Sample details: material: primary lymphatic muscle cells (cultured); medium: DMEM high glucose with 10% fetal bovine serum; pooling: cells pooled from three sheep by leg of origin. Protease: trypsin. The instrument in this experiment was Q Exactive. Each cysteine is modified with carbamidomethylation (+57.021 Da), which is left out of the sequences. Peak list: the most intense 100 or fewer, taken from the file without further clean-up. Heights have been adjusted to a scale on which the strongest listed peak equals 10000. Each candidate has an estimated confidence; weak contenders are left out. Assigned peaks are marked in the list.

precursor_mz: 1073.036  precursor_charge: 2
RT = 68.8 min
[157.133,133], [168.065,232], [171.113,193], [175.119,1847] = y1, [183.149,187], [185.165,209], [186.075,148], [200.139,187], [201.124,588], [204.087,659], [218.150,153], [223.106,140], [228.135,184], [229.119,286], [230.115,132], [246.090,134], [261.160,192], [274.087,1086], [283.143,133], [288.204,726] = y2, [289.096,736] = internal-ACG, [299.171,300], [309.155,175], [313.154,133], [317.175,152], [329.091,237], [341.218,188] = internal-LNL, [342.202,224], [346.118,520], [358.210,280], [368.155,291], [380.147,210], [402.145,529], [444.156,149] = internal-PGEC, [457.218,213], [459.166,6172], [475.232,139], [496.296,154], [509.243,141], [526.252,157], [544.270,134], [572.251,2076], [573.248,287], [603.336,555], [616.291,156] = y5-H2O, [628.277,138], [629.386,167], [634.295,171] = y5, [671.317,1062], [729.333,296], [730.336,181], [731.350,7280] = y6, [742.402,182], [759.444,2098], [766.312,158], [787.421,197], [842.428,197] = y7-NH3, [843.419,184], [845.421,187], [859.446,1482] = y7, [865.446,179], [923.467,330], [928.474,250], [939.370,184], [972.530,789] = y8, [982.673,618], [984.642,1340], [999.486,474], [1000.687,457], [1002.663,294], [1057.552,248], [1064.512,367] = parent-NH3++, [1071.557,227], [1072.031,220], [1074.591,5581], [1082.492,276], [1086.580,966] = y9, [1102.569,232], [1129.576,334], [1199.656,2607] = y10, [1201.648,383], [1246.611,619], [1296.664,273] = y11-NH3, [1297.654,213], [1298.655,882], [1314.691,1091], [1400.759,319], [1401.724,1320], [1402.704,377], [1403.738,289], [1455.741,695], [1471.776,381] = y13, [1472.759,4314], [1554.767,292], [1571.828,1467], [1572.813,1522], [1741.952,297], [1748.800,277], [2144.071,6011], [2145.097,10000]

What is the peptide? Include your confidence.
[Acetyl]-MACGLVASNLNLKPGECLR
Estimated confidence: 0.99